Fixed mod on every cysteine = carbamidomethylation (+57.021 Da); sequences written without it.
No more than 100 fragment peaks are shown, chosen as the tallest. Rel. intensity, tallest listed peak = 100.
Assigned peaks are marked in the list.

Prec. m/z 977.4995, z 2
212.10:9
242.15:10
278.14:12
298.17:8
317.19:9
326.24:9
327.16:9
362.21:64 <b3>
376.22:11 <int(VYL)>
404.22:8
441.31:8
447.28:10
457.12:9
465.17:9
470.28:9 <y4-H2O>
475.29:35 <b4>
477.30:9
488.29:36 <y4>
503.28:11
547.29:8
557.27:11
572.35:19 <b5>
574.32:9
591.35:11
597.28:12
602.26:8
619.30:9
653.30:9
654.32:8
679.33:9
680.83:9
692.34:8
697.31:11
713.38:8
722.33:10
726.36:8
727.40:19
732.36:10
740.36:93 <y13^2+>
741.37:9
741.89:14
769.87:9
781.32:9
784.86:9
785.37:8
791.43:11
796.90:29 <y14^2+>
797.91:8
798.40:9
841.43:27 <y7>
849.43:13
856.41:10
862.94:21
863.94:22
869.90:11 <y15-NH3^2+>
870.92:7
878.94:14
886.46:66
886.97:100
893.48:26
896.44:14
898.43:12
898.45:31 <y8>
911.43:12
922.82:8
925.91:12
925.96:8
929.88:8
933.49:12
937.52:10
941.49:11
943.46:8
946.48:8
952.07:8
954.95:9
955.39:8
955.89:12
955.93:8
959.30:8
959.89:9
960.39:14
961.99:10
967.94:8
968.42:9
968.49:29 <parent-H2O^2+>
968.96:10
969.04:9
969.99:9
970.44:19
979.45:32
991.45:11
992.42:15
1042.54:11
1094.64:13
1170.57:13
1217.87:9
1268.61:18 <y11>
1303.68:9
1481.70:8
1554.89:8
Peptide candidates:
- VVYLPNPSWGN[Deamidated]HTPIMK, probability 0.75
- another sequence or form, probability 0.25
Observed mass: 1952.984 Da

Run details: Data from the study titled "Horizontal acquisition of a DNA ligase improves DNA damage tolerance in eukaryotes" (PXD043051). Sample source (organism): Adineta vaga. Recorded for this sample: material: whole animal soluble protein extract. The proteins underwent trypsin digestion. The experiment used timsTOF Pro as its mass spectrometer.